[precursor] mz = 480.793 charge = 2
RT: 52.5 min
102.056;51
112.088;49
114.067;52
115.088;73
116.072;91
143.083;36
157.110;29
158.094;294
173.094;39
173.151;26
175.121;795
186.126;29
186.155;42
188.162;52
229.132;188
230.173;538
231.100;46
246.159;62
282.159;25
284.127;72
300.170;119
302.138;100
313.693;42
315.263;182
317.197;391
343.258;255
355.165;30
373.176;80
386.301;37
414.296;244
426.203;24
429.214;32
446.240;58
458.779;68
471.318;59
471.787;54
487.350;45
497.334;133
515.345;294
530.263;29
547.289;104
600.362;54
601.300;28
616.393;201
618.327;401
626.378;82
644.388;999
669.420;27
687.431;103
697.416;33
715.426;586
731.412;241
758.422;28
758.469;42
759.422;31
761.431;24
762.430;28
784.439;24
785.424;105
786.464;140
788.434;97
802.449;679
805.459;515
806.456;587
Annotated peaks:
175.121: y1 +R
246.159: y2 +A
317.197: y3 +A
446.240: y4 +E
547.289: y5 +T
618.327: y6 +A
343.258: b1 +(+229.16)-L
414.296: b2 +A
515.345: b3 +T
644.388: b4 +E
715.426: b5 +A
786.464: b6 +A
157.110: y1-H2O
158.094: y1-NH3
229.132: y2-NH3
300.170: y3-NH3
429.214: y4-NH3
530.263: y5-NH3
601.300: y6-NH3
497.334: b3-H2O
626.378: b4-H2O
697.416: b5-H2O
315.263: a1
386.301: a2
487.350: a3
616.393: a4
687.431: a5
758.469: a6
471.787: prec-H2O 2+
115.088: internal-AA-CO
143.083: internal-AA
173.094: internal-AT
231.100: internal-TE
284.127: internal-ATE-H2O
302.138: internal-ATE
373.176: internal-ATEA
102.056: immonium E
112.088: immonium R-NH3
230.173: tag ion
Ranking:
* (+229.16)-LATEAAR - 0.99
Formula: C38[13C]4H74N11[15N]O13
Intensity explained: 70%
Cleavages seen: 6 of 6
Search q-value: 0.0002
From protein: Large ribosomal subunit protein uL13 (rplM, B8FW04)
Taxon: Desulfitobacterium hafniense
Observed mass: 959.571 Da
Order taken from the database: none

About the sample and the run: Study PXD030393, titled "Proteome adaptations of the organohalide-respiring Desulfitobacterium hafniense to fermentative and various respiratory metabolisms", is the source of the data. Biological source: Desulfitobacterium hafniense DCB-2. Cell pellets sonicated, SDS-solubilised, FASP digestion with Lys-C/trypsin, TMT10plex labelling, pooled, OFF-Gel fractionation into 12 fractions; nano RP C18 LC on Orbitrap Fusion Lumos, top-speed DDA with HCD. Sample conditions: strain: DCB-2; material: cells; extract: OFF-Gel peptide fraction; fraction: 07. Digestion was done with trypsin. Mass spectrometer: Orbitrap Fusion Lumos. Fragmentation method: HCD.